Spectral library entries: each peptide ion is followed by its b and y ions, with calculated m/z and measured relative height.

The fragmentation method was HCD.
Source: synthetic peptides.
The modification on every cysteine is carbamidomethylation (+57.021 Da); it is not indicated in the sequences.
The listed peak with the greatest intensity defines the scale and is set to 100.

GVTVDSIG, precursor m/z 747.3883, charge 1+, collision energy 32
258.145: 100 [b3]
157.097: 26 [b2]
472.240: 13 [b5]
357.213: 11 [b4]
559.272: 11 [b6]
189.123: 9 [y2]
276.155: 4 [y3]
672.356: 4 [b7]

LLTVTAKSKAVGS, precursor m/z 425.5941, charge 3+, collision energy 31
524.803: 100 [y11++]
424.745: 64 [y9++]
581.346: 46 [y12++]
848.484: 41 [y9]
474.280: 30 [y10++]
227.175: 26 [b2]
548.304: 23 [y6]
676.399: 18 [y7]
747.436: 17 [y8]
163.071: 15 [y2]
106.050: 9 [y1]
585.366: 9 [b12++]
262.140: 6 [y3]
338.703: 6 [y7++]
374.222: 6 [y8++]
461.272: 6 [y5]
947.552: 6 [y10]
333.177: 3 [y4]
328.223: 2 [b3]

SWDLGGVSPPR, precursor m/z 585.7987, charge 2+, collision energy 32
669.368: 100 [y7]
897.479: 80 [y9]
389.146: 60 [b3]
274.119: 39 [b2]
782.452: 38 [y8]
456.257: 31 [y4]
612.346: 27 [y6]
369.224: 21 [y3]
555.325: 8 [y5]
175.119: 3 [y1]
272.172: 3 [y2]
502.230: 3 [b4]
559.251: 2 [b5]
616.273: 1 [b6]
715.341: 1 [b7]

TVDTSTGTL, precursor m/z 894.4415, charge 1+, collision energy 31
316.150: 100 [b3]
417.198: 79 [b4]
201.123: 74 [b2]
478.251: 26 [y5]
233.150: 23 [y2]
391.219: 18 [y4]
504.230: 17 [b5]
662.299: 16 [b7]
763.347: 14 [b8]
290.171: 13 [y3]
132.102: 10 [y1]

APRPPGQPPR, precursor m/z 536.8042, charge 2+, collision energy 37
748.410: 100 [y7]
704.384: 46 [b7]
374.709: 39 [y7++]
325.198: 34 [b3]
651.357: 17 [y6]
175.119: 12 [y1]
369.224: 10 [y3]
452.759: 8 [y8++]
326.182: 6 [y6++]
352.696: 6 [b7++]
501.286: 6 [y9++]
169.097: 5 [b2]
576.325: 5 [b6]
401.222: 4 [b8++]
554.305: 4 [y5]
272.172: 2 [y2]
288.666: 2 [b6++]
801.437: 2 [b8]
898.489: 2 [b9]
422.251: 1 [b4]

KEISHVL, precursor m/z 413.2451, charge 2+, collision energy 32
595.320: 100 [b5]
298.164: 39 [b5++]
697.388: 18 [y6]
231.170: 16 [y2]
368.229: 14 [y3]
455.261: 14 [y4]
568.345: 13 [y5]
458.261: 11 [b4]
132.102: 8 [y1]
347.698: 6 [b6++]
371.229: 5 [b3]
258.145: 4 [b2]
694.388: 4 [b6]

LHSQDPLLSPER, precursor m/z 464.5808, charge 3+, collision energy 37
601.330: 100 [y5]
488.246: 95 [y4]
581.268: 78 [b5]
175.119: 64 [y1]
251.150: 61 [b2]
401.214: 48 [y3]
678.321: 17 [b6]
791.405: 16 [b7]
201.111: 15 [y3++]
466.241: 12 [b4]
304.162: 11 [y2]
338.182: 11 [b3]
339.664: 9 [b6++]
291.138: 8 [b5++]
714.414: 6 [y6]
244.627: 5 [y4++]

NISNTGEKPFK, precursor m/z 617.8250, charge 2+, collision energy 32
1007.516: 100 [y9]
228.134: 46 [b2]
391.234: 30 [y3]
504.261: 22 [y9++]
920.484: 21 [y8]
705.393: 19 [y6]
806.441: 18 [y7]
519.329: 15 [y4]
147.113: 11 [y1]
315.166: 11 [b3]
560.803: 7 [y10++]
294.181: 6 [y2]
530.257: 4 [b5]
460.745: 3 [y8++]
648.372: 3 [y5]
403.724: 2 [y7++]
429.209: 1 [b4]
716.321: 1 [b7]
844.416: 1 [b8]

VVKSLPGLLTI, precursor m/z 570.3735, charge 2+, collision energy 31
233.150: 100 [y2]
794.513: 59 [b8]
613.392: 38 [y6]
907.598: 34 [b9]
397.760: 19 [b8++]
132.102: 17 [y1]
199.144: 17 [b2]
527.355: 17 [b5]
941.603: 17 [y9]
504.826: 15 [b10++]
681.429: 14 [b7]
346.234: 7 [y3]
454.302: 6 [b9++]
1008.645: 5 [b10]
327.239: 4 [b3]
414.271: 3 [b4]
471.305: 3 [y9++]